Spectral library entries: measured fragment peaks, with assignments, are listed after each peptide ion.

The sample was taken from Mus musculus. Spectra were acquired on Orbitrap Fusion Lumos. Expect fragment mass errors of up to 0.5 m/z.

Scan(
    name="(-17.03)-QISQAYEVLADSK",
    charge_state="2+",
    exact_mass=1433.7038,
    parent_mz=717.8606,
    ms2=[(129.12,294,"y1-H2O"),(136.11,249,"immonium Y"),(147.13,259,"y1"),(185.14,184),(186.12,223),(197.20,455,"a2"),(198.11,538),(213.11,235),(216.11,979),(217.14,999),(219.14,506),(225.13,307,"b2"),(229.12,370),(234.20,940,"y2"),(235.12,265),(242.12,318),(245.11,223),(247.14,927),(262.16,274),(284.23,167,"a3"),(287.20,427),(293.12,405),(294.18,229),(299.16,189),(300.18,167),(311.17,261),(312.20,360,"b3"),(319.14,163),(327.14,300),(329.19,229),(342.15,157),(344.11,258),(349.18,539,"y3"),(364.08,217),(392.17,263),(402.20,157,"y4-H2O"),(420.23,657,"y4"),(422.14,395,"b4-H2O"),(423.18,202),(430.20,169),(440.18,629,"b4"),(463.22,318,"y8^2"),(511.19,742,"b5"),(512.23,160,"b5+i"),(515.26,164,"y5-H2O"),(516.21,173,"y5-NH3"),(533.24,669,"y5"),(534.19,242,"y5+i"),(602.25,168),(629.27,196),(632.30,462,"y6"),(633.24,165,"y6+i"),(647.28,210),(743.32,183,"y7-H2O"),(749.28,227),(757.25,178),(760.33,184),(761.33,342,"y7"),(814.34,314),(924.36,485,"y8"),(945.47,429),(995.39,298,"y9"),(1047.44,381),(1092.48,225)]
)
Confidence in the match: near certain, 99%

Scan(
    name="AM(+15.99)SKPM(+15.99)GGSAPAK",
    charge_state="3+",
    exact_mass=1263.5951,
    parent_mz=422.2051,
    ms2=[(127.12,118),(129.11,999,"y1-H2O"),(130.10,395),(138.07,718),(139.05,65),(141.09,108),(147.08,397,"y1"),(153.03,57),(155.12,95),(169.09,112),(173.11,69),(175.07,97),(181.09,103),(187.10,61),(198.15,125),(216.09,64),(218.21,123,"y2"),(219.08,61),(226.15,165),(235.18,66),(240.19,98),(244.19,119),(245.19,125),(254.16,61),(275.39,67),(284.33,91),(295.17,75),(297.24,62,"y3-H2O"),(307.42,63),(315.19,429,"y3"),(316.23,75),(335.29,57),(356.20,62),(359.07,93),(367.37,73),(370.15,75),(377.04,57),(378.06,64),(381.00,83),(382.16,58),(384.42,233),(386.27,128,"y4"),(397.47,57),(398.22,61),(404.23,66),(411.87,110),(413.41,71),(416.37,237),(417.31,84),(427.91,77),(435.12,103),(441.17,70),(442.20,58),(453.29,83),(489.15,64),(499.20,127),(517.27,76),(523.48,57),(587.27,187,"y7"),(588.24,77),(670.29,120),(767.37,237),(768.35,104),(831.27,116,"y9")]
)
Confidence in the match: near certain, 99%

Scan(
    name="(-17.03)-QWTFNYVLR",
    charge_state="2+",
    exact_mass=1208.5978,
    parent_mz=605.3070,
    ms2=[(120.28,184),(129.11,171),(130.08,773),(130.96,103),(136.09,131,"immonium Y"),(156.99,96),(159.09,111,"immonium W"),(175.08,694,"y1"),(185.10,101),(187.11,181),(201.16,138),(213.23,95),(217.20,100),(221.14,409),(223.16,319),(227.09,97),(229.08,116),(231.24,107),(244.08,96),(249.10,109),(250.13,103),(262.21,223),(270.13,251,"a2 or y2-H2O"),(271.17,254,"y2-NH3"),(280.15,98,"b2-H2O"),(282.19,104),(288.18,314,"y2"),(298.19,208,"b2"),(311.22,108),(331.25,103),(353.13,200),(363.19,143),(367.16,101),(371.04,113),(373.23,119),(377.28,128),(380.15,102),(381.19,159,"b3-H2O"),(387.28,362,"y3"),(391.16,112),(396.49,102),(399.19,266,"b3"),(419.18,105),(425.18,130),(431.08,102),(462.35,106),(479.26,124),(517.51,99),(524.20,116),(543.10,103),(550.28,608,"y4"),(551.22,145,"y4+i"),(587.04,100),(588.03,138),(629.26,100),(647.42,281),(661.92,119),(664.34,999,"y5"),(665.34,274,"y5+i"),(675.44,122),(811.43,471,"y6"),(812.41,170,"y6+i"),(912.41,123,"y7"),(1062.49,113)]
)
Confidence in the match: near certain, 99%

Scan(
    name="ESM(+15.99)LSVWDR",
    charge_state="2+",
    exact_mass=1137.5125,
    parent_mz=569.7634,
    ms2=[(129.11,445),(130.14,306),(136.13,316),(141.09,295),(147.10,308),(155.16,267),(157.06,390,"y1-H2O"),(158.10,180),(169.08,333),(171.17,290),(175.22,905,"y1"),(183.17,288),(185.21,470),(186.07,208),(187.12,894),(197.23,228),(199.08,294,"b2-H2O"),(200.12,348),(201.07,320),(214.19,210),(215.10,501),(216.20,277),(227.21,211),(228.27,256),(233.14,322),(234.10,232),(235.04,198),(244.10,192),(249.06,188),(264.17,217),(282.16,234),(283.11,235),(284.12,215),(290.17,227,"y2"),(300.20,709),(314.16,257),(328.14,886),(329.16,239),(340.57,216),(342.23,196),(346.15,442,"b3-H2O"),(351.40,178),(359.30,221),(380.17,246),(398.39,184),(449.56,216),(452.25,220),(454.43,194),(476.32,553,"y3"),(514.43,217),(573.23,185),(575.27,567,"y4"),(598.57,264),(638.45,178),(647.45,426),(662.33,999,"y5"),(663.37,409),(702.38,303),(703.33,320),(775.43,512,"y6"),(776.50,214,"y6+i"),(914.48,431),(915.49,202),(923.41,267)]
)
Confidence in the match: near certain, 99%

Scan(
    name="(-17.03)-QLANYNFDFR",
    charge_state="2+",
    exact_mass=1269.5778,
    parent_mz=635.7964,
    ms2=[(120.24,54),(129.12,190),(136.08,254,"immonium Y"),(141.11,135),(147.09,69),(158.15,72,"y1-NH3"),(159.12,92),(169.05,60),(175.17,233,"y1"),(183.13,83),(185.18,45),(186.13,190),(187.12,63),(197.19,211,"a2"),(225.14,63,"b2"),(233.26,60),(234.16,63),(235.15,67),(242.27,45),(244.15,93),(245.05,50),(250.18,79),(261.15,71),(262.11,125),(263.11,81),(268.22,67,"a3"),(278.08,87,"b3-H2O"),(287.09,46),(296.12,74,"b3"),(304.12,89,"y2-H2O"),(305.11,105,"y2-NH3"),(322.21,999,"y2"),(323.18,194),(332.12,56),(362.43,46),(365.15,192),(366.17,49),(375.15,76),(377.26,62),(382.32,50),(391.21,82),(395.17,47),(401.28,75),(410.18,68,"b4"),(426.40,47),(437.21,105,"y3"),(441.42,47),(447.14,55),(508.23,67),(549.22,58),(573.24,87,"b5"),(584.29,183,"y4"),(585.23,48,"y4+i"),(627.46,48),(681.26,75,"y5-NH3"),(698.24,266,"y5"),(699.34,127,"y5+i"),(751.36,65),(844.36,49,"y6-NH3"),(861.39,218,"y6"),(862.37,68,"y6+i"),(863.36,50),(958.72,49),(975.39,62,"y7")]
)
Confidence in the match: near certain, 99%

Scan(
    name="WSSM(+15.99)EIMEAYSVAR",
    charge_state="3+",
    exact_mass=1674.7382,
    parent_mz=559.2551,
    ms2=[(129.08,481),(130.12,347),(132.10,186),(136.10,999,"immonium Y"),(143.12,276),(147.17,283),(159.01,402,"immonium W"),(171.11,258),(175.15,590,"y1"),(183.12,210),(185.20,431),(187.15,676),(201.13,247),(212.09,201),(213.12,269),(215.12,332),(216.16,198),(217.09,257),(226.09,334),(227.10,195),(229.08,229,"y2-NH3"),(230.13,342),(233.11,332),(244.16,420),(245.15,439),(246.15,263),(261.21,502),(268.01,192),(298.13,223,"y5^2"),(311.32,220),(312.20,278),(315.24,286),(325.21,267),(328.22,192),(329.32,233),(342.12,212),(343.13,229,"b3-H2O"),(344.22,216),(345.18,218,"y3"),(346.23,213),(364.02,184),(410.35,193),(416.28,205),(428.23,276),(432.21,705,"y4"),(433.09,252,"y4+i"),(445.24,260),(446.20,261),(451.26,218),(452.34,184),(456.99,308),(471.24,412),(472.25,311),(498.34,203),(528.07,212),(531.22,287),(541.31,391,"b9^2"),(542.27,213),(595.25,537,"y5"),(596.33,211,"y5+i"),(666.29,510,"y6"),(795.33,328,"y7"),(873.50,187),(875.35,211)]
)
Confidence in the match: very likely, 85%